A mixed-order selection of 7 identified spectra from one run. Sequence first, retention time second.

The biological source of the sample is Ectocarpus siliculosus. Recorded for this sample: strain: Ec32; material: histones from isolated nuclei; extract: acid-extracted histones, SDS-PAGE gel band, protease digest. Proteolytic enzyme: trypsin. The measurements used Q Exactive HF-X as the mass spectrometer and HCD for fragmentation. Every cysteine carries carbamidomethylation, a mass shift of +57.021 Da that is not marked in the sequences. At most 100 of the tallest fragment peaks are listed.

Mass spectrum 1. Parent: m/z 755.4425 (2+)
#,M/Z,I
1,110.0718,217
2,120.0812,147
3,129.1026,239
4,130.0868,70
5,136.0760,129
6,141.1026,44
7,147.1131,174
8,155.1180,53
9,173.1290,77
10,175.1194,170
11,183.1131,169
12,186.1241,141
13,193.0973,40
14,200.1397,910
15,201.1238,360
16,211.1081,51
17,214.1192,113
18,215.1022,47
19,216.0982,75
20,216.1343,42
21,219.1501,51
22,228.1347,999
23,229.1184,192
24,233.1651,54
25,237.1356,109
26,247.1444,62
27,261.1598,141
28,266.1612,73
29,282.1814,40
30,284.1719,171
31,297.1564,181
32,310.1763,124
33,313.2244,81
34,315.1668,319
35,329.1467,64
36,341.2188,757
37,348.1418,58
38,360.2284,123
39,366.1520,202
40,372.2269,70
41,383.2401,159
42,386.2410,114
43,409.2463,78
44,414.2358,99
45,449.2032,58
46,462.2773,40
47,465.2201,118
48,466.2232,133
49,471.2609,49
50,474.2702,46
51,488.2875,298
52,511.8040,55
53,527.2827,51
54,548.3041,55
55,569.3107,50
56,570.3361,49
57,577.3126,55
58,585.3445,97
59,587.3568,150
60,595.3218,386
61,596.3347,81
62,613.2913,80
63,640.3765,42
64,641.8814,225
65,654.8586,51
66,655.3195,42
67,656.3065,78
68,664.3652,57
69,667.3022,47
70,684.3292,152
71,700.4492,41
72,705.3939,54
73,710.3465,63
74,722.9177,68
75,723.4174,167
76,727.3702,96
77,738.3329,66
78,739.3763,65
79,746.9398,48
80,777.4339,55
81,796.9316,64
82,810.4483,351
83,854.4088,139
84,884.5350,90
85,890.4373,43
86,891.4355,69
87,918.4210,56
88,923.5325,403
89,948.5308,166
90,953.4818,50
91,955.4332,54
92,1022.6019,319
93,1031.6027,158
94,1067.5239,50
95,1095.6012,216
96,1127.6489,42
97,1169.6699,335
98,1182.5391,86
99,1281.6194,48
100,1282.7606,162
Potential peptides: {"NILFVISKPDVHK": "firm"}
Annotation: 110.0718 H immonium, 120.0812 F immonium, 129.1026 y1-H2O, 130.0868 y1-NH3, 147.1131 y1, 173.1290 IS-CO internal, 183.1131 IS-H2O internal, 200.1397 a2, 201.1238 IS internal, 211.1081 b2-NH3, 215.1022 DV internal, 216.1343 SK internal, 219.1501 FV-CO internal, 228.1347 b2, 233.1651 LF-CO internal, 237.1356 VH internal, 247.1444 FV internal, 261.1598 LF internal, 266.1612 y2-H2O, 284.1719 y2, 313.2244 a3, 341.2188 b3, 360.2284 LFV internal, 383.2401 y3, 471.2609 b4-NH3, 488.2875 b4, 511.8040 y9++, 577.3126 y5-H2O, 585.3445 y10++, 587.3568 b5, 595.3218 y5, 641.8814 y11++, 723.4174 y6, 810.4483 y7, 923.5325 y8, 1022.6019 y9, 1127.6489 b10, 1169.6699 y10, 1282.7606 y11
Retention time: 52.3 min

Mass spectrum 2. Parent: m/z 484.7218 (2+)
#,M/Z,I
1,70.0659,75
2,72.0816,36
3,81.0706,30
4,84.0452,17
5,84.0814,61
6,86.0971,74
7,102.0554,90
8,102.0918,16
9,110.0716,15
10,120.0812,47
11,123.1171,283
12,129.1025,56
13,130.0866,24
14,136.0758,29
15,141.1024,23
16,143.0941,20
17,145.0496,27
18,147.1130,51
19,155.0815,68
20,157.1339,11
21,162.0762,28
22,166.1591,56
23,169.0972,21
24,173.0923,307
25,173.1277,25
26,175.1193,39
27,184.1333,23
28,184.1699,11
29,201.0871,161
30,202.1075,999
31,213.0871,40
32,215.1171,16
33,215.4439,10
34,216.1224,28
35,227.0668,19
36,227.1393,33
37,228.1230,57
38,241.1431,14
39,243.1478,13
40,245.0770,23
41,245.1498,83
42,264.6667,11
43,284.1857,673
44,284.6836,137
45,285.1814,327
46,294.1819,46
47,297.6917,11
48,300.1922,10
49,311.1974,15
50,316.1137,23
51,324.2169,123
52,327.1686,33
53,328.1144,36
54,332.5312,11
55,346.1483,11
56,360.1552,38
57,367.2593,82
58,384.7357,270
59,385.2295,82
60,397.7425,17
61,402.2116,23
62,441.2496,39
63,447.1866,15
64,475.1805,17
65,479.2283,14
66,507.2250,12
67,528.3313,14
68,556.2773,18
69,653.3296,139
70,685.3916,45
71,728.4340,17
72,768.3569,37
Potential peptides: {"AEDPDFFK": "firm"}
Annotation: 70.0659 P immonium, 84.0452 E-H2O immonium, 84.0814 K-NH3 immonium, 102.0554 E immonium, 120.0812 F immonium, 129.1025 y1-H2O, 130.0866 y1-NH3, 147.1130 y1, 173.0923 a2, 201.0871 b2, 294.1819 y2, 316.1137 b3, 327.1686 y5++, 441.2496 y3, 556.2773 y4, 653.3296 y5, 768.3569 y6
Retention time: 48.8 min

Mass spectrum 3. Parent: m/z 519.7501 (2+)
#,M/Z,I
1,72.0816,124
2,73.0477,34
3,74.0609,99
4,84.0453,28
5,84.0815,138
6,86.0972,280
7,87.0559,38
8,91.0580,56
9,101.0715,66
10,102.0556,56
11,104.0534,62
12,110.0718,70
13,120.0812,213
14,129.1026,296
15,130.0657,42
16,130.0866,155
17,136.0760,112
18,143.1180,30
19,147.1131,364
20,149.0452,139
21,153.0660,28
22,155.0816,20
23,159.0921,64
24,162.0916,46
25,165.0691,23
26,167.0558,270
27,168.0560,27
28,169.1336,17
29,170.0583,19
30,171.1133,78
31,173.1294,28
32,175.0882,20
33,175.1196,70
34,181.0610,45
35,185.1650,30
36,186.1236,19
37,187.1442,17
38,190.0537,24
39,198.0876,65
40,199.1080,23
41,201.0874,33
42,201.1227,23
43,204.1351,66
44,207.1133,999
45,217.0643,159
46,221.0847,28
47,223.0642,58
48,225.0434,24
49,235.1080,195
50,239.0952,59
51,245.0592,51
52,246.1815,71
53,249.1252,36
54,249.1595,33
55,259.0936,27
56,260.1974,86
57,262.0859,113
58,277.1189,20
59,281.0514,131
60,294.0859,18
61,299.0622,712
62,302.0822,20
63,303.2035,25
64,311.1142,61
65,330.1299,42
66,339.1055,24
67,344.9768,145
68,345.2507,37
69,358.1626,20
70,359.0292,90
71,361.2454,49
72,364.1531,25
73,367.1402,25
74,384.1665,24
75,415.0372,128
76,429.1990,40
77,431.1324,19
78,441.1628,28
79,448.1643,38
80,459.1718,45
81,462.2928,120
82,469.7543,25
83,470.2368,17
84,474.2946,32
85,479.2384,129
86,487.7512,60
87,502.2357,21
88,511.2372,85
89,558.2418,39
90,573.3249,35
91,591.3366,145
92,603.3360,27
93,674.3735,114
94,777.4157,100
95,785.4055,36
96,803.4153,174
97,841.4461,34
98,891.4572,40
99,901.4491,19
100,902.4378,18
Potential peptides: {"M[Oxidation]NWETTLK": "firm"}
Annotation: 74.0609 T immonium, 84.0453 E-H2O immonium, 84.0815 K-NH3 immonium, 86.0972 L/I immonium, 87.0559 N immonium, 102.0556 E immonium, 104.0534 M immonium, 129.1026 y1-H2O, 130.0866 y1-NH3, 147.1131 y1, 159.0921 W immonium, 198.0876 b2-CH4SO, 245.0592 b2-NH3, 260.1974 y2, 262.0859 b2, 361.2454 y3, 384.1665 b3-CH4SO, 448.1643 b3, 462.2928 y4, 487.7512 precursor-CH4SO++, 511.2372 precursor-NH3++, 573.3249 y5-H2O, 591.3366 y5, 777.4157 y6, 891.4572 y7
Probable second peptide in the scan: SFEAEEVVK, charge 2, m/z 519.26; its peaks: 235.1080 b2, 246.1815 y2, 345.2507 y3, 364.1531 b3, 474.2946 y4, 603.3360 y5, 674.3735 y6, 803.4153 y7
Retention time: 41.6 min

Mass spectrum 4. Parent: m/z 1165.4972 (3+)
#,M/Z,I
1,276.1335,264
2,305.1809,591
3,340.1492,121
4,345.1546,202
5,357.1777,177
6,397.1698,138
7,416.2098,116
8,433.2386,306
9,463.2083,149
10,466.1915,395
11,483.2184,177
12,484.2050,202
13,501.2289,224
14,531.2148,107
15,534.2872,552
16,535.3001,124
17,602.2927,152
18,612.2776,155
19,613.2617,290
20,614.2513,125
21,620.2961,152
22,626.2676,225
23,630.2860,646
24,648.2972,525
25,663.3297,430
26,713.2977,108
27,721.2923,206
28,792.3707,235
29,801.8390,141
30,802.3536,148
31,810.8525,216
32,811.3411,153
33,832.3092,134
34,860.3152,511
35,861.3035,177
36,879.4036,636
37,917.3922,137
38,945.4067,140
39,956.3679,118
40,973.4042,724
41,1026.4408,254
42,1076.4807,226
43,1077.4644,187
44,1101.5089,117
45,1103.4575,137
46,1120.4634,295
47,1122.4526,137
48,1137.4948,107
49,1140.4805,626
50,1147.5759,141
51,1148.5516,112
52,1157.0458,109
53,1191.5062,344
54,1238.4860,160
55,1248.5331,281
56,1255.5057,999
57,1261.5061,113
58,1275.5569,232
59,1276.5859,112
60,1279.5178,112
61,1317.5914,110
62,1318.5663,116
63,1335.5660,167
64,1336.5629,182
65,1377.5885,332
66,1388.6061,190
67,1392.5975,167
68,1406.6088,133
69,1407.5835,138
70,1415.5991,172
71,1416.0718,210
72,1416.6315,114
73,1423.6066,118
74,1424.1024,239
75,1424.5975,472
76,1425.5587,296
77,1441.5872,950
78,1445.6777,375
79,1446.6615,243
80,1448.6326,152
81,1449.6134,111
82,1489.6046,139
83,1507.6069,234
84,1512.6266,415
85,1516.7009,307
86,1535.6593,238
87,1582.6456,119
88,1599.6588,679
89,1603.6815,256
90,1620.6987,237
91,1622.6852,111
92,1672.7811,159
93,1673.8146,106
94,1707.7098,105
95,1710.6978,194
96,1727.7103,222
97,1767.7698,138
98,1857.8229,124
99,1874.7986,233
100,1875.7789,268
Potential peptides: {"QVEGSFPGDCTTGGNIFQSAWDNM[Oxidation]SEETQASK": "firm"}
Annotation: 276.1335 FQ internal, 305.1809 y3, 340.1492 b3-NH3, 345.1546 SAW internal, 357.1777 b3, 397.1698 b4-NH3, 416.2098 y4-NH3, 433.2386 y4, 483.2184 b5-H2O, 484.2050 b5-NH3, 501.2289 b5, 534.2872 y5, 630.2860 b6-H2O, 648.2972 b6, 663.3297 y6, 721.2923 y12++, 792.3707 y7, 879.4036 y8, 917.3922 b9, 1026.4408 y9, 1076.4807 y10-CH4SO, 1140.4805 y10, 1191.5062 y11-CH4SO, 1238.4860 y11-NH3, 1255.5057 y11, 1261.5061 b12-H2O, 1279.5178 b12, 1377.5885 y12-CH4SO, 1424.1024 y26++, 1424.5975 y26++ isotope, 1441.5872 y12, 1448.6326 y13-CH4SO, 1489.6046 b15-H2O, 1507.6069 b15, 1512.6266 y13, 1535.6593 y14-CH4SO, 1582.6456 y14-NH3, 1599.6588 y14, 1603.6815 b16-NH3, 1620.6987 b16, 1710.6978 y15-NH3, 1727.7103 y15, 1767.7698 b17, 1874.7986 y16
Retention time: 77.9 min

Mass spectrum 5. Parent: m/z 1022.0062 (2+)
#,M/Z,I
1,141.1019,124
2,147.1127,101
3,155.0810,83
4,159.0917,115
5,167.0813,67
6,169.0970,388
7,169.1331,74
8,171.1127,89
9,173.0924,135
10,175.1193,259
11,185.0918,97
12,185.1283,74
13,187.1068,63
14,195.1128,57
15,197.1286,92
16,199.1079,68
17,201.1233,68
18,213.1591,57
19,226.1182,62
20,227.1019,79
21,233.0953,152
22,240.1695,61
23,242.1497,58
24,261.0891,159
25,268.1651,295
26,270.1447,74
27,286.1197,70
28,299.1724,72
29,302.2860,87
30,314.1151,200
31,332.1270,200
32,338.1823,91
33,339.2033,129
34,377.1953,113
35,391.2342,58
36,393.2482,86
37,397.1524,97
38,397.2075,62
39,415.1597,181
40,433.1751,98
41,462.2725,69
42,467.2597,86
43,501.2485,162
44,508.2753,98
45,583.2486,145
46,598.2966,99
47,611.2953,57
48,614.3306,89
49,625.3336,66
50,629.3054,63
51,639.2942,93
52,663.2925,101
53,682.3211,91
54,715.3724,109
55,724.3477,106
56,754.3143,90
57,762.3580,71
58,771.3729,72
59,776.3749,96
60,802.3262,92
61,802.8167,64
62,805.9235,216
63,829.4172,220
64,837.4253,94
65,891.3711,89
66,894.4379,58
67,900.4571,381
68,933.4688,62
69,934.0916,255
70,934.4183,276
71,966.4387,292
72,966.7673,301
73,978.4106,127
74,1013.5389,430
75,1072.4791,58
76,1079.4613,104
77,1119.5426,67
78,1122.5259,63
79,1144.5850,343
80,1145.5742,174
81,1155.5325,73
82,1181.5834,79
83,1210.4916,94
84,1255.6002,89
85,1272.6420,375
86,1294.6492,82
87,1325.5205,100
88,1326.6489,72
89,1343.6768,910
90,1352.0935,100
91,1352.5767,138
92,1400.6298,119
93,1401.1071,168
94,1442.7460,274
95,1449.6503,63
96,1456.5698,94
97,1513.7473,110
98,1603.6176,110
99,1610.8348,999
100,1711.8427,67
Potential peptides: {"EMATPAVAQMLANTLYYR": "firm"}
Annotation: 141.1019 PA-CO internal, 155.0810 AT-H2O internal, 169.0970 PA internal, 171.1127 AV internal, 173.0924 AT internal, 175.1193 y1, 185.1283 LA internal, 199.1079 TP internal, 233.0953 a2, 242.1497 AVA internal, 261.0891 b2, 268.1651 PAV internal, 270.1447 ATP internal, 299.1724 VAQ internal, 314.1151 b3-H2O, 332.1270 b3, 338.1823 y2, 339.2033 PAVA internal, 415.1597 b4-H2O, 433.1751 b4, 467.2597 PAVAQ internal, 501.2485 y3, 583.2486 b6-H2O, 614.3306 y4, 682.3211 b7-H2O, 715.3724 y5, 771.3729 b8, 805.9235 y14++, 829.4172 y6, 900.4571 y7, 1013.5389 y8, 1144.5850 y9, 1255.6002 y10-NH3, 1272.6420 y10, 1326.6489 y11-NH3, 1343.6768 y11, 1442.7460 y12, 1610.8348 y14
Retention time: 94.5 min

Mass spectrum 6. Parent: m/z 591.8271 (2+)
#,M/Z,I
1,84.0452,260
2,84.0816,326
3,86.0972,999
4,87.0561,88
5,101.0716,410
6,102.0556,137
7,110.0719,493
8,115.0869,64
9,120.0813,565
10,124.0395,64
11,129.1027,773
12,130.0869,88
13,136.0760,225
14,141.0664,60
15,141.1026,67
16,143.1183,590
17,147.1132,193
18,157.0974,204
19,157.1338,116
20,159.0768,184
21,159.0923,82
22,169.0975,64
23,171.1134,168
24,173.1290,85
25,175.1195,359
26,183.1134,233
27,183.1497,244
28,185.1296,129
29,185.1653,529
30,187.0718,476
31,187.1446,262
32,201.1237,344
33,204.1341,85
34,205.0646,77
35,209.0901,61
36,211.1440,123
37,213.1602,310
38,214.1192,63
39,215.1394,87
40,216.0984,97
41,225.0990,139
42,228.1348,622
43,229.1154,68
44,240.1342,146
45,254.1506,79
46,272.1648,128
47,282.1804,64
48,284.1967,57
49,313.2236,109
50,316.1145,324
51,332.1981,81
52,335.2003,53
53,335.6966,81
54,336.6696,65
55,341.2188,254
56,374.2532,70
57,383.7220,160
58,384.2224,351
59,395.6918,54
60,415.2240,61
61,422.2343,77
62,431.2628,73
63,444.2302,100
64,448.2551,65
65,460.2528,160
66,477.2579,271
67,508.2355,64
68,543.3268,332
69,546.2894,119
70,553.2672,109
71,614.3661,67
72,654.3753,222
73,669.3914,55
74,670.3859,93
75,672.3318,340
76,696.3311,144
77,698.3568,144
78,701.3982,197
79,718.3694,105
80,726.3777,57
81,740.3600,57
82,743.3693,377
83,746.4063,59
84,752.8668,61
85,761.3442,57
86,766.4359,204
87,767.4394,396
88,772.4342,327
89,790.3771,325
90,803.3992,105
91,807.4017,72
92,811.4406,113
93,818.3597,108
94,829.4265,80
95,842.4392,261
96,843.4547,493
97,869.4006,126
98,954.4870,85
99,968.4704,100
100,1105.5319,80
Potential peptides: {"GVALVAPDTSPR": "firm"}
Annotation: 86.0972 L/I immonium, 129.1027 a2, 157.0974 b2, 175.1195 y1, 228.1348 b3, 284.1967 VAL internal, 313.2236 a4, 336.6696 y6++, 341.2188 b4, 460.2528 y4, 672.3318 y6, 743.3693 y7, 842.4392 y8
Probable second peptide in the scan: GITINTAHVEYETATR, charge 3, m/z 592.64; its peaks: 171.1134 b2, 448.2551 y4, 740.3600 y6, 869.4006 y7, 968.4704 y8, 1105.5319 y9
Retention time: 46.7 min

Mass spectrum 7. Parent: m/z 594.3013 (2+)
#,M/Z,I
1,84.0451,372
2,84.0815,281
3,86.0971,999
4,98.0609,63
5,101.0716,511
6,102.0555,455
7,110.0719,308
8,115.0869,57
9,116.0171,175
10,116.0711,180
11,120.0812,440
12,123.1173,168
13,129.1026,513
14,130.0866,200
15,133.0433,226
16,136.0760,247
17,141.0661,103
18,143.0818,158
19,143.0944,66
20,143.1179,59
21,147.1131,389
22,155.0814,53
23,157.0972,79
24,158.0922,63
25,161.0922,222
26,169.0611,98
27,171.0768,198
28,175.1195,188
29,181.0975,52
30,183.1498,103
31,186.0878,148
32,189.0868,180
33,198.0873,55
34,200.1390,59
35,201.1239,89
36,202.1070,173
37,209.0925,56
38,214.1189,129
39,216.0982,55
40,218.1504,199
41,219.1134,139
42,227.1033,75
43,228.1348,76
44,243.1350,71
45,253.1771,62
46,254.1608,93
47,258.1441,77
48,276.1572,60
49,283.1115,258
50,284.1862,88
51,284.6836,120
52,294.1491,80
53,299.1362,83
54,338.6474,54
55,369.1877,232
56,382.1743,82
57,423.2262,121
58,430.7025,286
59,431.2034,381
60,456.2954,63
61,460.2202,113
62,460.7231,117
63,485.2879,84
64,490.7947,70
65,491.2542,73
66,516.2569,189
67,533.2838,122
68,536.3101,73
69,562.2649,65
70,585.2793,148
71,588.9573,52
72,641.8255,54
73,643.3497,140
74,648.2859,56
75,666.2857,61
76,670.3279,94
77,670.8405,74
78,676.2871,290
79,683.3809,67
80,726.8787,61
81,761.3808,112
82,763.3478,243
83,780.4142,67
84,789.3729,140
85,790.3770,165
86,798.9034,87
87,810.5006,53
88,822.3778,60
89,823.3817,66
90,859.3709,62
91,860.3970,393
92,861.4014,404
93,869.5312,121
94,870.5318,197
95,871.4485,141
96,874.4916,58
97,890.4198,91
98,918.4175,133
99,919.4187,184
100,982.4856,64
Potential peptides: {"STQSTFLFEK": "firm"}
Annotation: 84.0451 E-H2O immonium, 84.0815 K-NH3 immonium, 86.0971 L/I immonium, 101.0716 Q immonium, 102.0555 E immonium, 120.0812 F immonium, 129.1026 y1-H2O, 130.0866 y1-NH3, 147.1131 y1, 161.0922 a2, 171.0768 b2-H2O, 189.0868 b2, 258.1441 y2-H2O, 276.1572 y2, 299.1362 b3-H2O, 423.2262 y3, 491.2542 y8-H2O++, 536.3101 y4, 683.3809 y5, 871.4485 y7, 982.4856 y8-NH3
Retention time: 52.6 min